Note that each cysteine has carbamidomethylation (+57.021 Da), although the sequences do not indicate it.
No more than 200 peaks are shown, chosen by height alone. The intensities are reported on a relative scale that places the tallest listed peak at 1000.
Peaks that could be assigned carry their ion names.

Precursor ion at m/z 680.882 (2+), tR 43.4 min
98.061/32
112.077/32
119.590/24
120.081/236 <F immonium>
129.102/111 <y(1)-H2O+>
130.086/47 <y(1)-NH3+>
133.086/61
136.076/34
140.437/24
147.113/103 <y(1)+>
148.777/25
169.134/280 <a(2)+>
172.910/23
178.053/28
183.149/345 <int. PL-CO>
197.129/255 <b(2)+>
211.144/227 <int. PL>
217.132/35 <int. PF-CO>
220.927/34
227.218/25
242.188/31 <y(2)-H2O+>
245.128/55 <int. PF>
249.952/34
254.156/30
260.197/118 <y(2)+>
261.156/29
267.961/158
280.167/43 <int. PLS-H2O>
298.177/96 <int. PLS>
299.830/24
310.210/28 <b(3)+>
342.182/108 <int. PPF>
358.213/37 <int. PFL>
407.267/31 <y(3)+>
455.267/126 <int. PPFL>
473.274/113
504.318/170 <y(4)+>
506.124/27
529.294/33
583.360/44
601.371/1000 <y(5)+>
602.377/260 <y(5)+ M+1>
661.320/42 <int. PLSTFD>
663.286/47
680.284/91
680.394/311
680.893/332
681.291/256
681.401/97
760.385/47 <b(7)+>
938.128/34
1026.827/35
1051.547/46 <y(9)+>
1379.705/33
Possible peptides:
1) VPLSTFDPPFLK | 99%
Mods: none
Formula: C67H101N13O17
Calculated mass: 1359.7438 Da
Share of listed intensity explained: 65%
Bond coverage: 7 of 11

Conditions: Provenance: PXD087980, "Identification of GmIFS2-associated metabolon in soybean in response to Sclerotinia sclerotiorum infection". Sample species: Glycine max. Stem protein extract; anti-GFP magnetic bead co-IP; on-bead trypsin digestion; HLB cleanup; Easy-nLC 1000 C18 nano-LC, 150 min gradient; Q Exactive top-10 DDA, m/z 300–2000. The sample: strain: Williams 82; material: stem; genotype: GmIFS2-YFP transgenic; treatment: Sclerotinia sclerotiorum infection; extract: anti-GFP co-immunoprecipitation. Proteins were proteolysed with trypsin. The peptides were measured on Q Exactive.